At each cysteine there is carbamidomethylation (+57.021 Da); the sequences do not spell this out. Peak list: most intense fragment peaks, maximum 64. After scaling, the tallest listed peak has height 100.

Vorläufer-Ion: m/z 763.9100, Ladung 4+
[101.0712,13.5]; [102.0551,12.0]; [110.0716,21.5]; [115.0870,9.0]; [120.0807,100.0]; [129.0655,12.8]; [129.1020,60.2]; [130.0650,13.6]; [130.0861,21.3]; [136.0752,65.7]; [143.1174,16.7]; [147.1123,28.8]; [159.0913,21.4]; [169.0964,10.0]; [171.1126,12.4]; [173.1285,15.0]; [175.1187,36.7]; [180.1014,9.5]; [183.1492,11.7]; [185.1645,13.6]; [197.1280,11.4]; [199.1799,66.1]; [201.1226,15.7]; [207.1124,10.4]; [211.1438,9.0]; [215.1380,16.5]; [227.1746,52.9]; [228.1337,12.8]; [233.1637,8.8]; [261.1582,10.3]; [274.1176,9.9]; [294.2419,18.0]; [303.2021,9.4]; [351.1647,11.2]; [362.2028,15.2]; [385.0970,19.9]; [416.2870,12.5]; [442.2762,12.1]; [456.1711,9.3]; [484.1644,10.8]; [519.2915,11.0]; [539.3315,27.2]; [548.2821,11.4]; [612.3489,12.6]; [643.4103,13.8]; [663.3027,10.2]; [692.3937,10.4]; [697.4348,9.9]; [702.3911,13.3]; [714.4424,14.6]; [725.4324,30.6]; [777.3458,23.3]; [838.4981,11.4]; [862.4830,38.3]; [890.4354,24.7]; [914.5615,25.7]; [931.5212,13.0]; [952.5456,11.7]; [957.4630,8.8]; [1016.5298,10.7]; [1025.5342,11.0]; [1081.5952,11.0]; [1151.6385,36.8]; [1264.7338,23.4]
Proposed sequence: VDRLAGIINFQRPKDPNNLLNDWSQK with an M+1 precursor (highly likely)
Formula: C135H215N41O40
Intensity explained: 37%
Bonds covered: 11 of 25
From protein: 26S proteasome non-ATPase regulatory subunit 12 (PSMD12, O00232)
Taxon: Homo sapiens
Order not fixed by the main ion series: V1-G6, I8-N9, F10-R12, P13-D15, P16-L19, S24-Q25
Labelled peaks:
[101.0712,13.5] <imm(Q)>; [102.0551,12.0] <n/a>; [110.0716,21.5] <n/a>; [115.0870,9.0] <n/a>; [120.0807,100.0] <imm(F)>; [129.0655,12.8] <n/a>; [129.1020,60.2] <y1-H2O>; [130.0650,13.6] <n/a>; [130.0861,21.3] <y1-NH3>; [136.0752,65.7] <n/a>; [143.1174,16.7] <n/a>; [147.1123,28.8] <y1>; [159.0913,21.4] <imm(W)>; [169.0964,10.0] <n/a>; [171.1126,12.4] <n/a>; [173.1285,15.0] <n/a>; [175.1187,36.7] <n/a>; [180.1014,9.5] <n/a>; [183.1492,11.7] <n/a>; [185.1645,13.6] <n/a>; [197.1280,11.4] <n/a>; [199.1799,66.1] <n/a>; [201.1226,15.7] <n/a>; [207.1124,10.4] <n/a>; [211.1438,9.0] <n/a>; [215.1380,16.5] <n/a>; [227.1746,52.9] <n/a>; [228.1337,12.8] <n/a>; [233.1637,8.8] <n/a>; [261.1582,10.3] <n/a>; [274.1176,9.9] <n/a>; [294.2419,18.0] <n/a>; [303.2021,9.4] <n/a>; [351.1647,11.2] <n/a>; [362.2028,15.2] <y3>; [385.0970,19.9] <n/a>; [416.2870,12.5] <n/a>; [442.2762,12.1] <n/a>; [456.1711,9.3] <n/a>; [484.1644,10.8] <n/a>; [519.2915,11.0] <n/a>; [539.3315,27.2] <n/a>; [548.2821,11.4] <y4>; [612.3489,12.6] <b6>; [643.4103,13.8] <n/a>; [663.3027,10.2] <y5>; [692.3937,10.4] <b12^2>; [697.4348,9.9] <a7>; [702.3911,13.3] <n/a>; [714.4424,14.6] <n/a>; [725.4324,30.6] <b7>; [777.3458,23.3] <y6>; [838.4981,11.4] <n/a>; [862.4830,38.3] <b15^2>; [890.4354,24.7] <y7>; [914.5615,25.7] <n/a>; [931.5212,13.0] <n/a>; [952.5456,11.7] <b9>; [957.4630,8.8] <n/a>; [1016.5298,10.7] <b18-NH3^2>; [1025.5342,11.0] <n/a>; [1081.5952,11.0] <b19^2>; [1151.6385,36.8] <n/a>; [1264.7338,23.4] <n/a>

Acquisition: Derived from Homo sapiens. Cell fractionation into secreted, cytoplasmic and nuclear proteins; bottom-up digestion; data-dependent LC-MS/MS on a Q Exactive Orbitrap; MaxQuant identification and label-free quantification. Conditions of this sample: strain: primary human umbilical vein endothelial cells (HUVEC); material: cells; extract: nuclear protein fraction; treatment: untreated control; method: Q Exactive, data-dependent label-free. Protein digestion was performed with trypsin. Ions fragmented via HCD.